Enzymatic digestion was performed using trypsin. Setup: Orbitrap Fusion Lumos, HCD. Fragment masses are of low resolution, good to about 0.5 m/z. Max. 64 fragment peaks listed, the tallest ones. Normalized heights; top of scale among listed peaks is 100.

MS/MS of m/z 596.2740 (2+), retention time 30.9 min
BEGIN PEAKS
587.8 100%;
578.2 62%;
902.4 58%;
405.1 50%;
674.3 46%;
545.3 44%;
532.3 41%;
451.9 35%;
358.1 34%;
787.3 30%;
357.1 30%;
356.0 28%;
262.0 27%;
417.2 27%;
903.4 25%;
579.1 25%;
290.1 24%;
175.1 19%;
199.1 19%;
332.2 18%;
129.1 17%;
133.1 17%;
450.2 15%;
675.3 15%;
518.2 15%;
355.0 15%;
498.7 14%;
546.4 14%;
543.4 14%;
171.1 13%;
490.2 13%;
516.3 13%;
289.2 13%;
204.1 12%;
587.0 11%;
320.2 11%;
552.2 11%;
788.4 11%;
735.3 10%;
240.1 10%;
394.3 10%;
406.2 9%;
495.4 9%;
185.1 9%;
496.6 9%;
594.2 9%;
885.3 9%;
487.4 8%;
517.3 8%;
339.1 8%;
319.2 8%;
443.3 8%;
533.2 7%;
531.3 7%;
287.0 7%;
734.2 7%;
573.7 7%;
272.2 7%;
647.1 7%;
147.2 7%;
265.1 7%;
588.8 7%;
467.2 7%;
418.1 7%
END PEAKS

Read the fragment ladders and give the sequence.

With a charge of 2+, the precursor at m/z 596.2740 amounts to 1190.533 Da as a neutral molecule.

For the y series, read from the C-terminus and start from water plus a proton (19.018):
y1 175.1: +156.1 = R
y2 289.2: +114.1 = N
y3 417.2: +128.0 = K/Q
y4 545.3: +128.1 = K/Q
y5 674.3: +129.0 = E
y6 787.3: +113.0 = L/I
y7 902.4: +115.1 = D
MH+ minus the last y ion: 289.1 = a gap, perhaps C(+57.02) + E

b series, N-terminal end first, starting from the mass of a proton (1.007):
b2 290.1: +289.1 = a gap, perhaps C(+57.02) + E
b3 405.1: +115.0 = D
b4 518.2: +113.1 = L/I
b5 647.1: +128.9 = E

So far the sequence reads [289.1 Da]DLE(K/Q)(K/Q)NR, with masses in place of the unread parts. Each L may be isoleucine.

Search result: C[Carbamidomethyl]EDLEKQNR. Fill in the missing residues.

289.1 = C[Carbamidomethyl]E (calculated 289.073)
Calculated mass 1190.535 Da; observed 1190.533 Da.

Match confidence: 0.99
Peak annotations: 902.4 y7, 405.1 b3, 674.3 y5, 545.3 y4, 451.9 y7++, 787.3 y6, 262.0 a2, 417.2 y3, 290.1 b2, 175.1 y1, 133.1 a1, 675.3 y5 M+1, 518.2 b4, 546.4 y4 M+1, 490.2 a4, 516.3 y8++, 289.2 y2, 788.4 y6 M+1, 394.3 y6++, 406.2 b3 M+1, 647.1 b5, 418.1 y3 M+1